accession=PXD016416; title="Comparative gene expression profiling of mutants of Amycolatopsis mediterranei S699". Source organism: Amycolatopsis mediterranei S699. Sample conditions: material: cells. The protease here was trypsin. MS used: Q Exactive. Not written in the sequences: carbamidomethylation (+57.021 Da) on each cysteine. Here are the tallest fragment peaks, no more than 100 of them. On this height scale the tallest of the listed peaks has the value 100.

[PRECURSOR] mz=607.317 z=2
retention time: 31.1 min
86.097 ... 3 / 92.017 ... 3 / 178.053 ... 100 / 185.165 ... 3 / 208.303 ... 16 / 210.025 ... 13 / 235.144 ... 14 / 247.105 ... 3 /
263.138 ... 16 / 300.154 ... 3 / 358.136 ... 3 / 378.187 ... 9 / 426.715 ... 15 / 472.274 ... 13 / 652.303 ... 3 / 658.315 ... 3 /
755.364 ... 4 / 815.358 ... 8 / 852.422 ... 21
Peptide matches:
1) VYVPPPDAEAR (0.90)
Mods: none | Intensity explained: 32% | Cleavages seen: 4 of 10 | Taxon: Amycolatopsis mediterranei | Measured neutral mass: 1212.619 Da | Residues the ladder does not order: V1-Y2, P6-R11
Peak assignments:
235.144 a2
263.138 b2
378.187 y7^2+
426.715 y8^2+
658.315 y6
755.364 y7
852.422 y8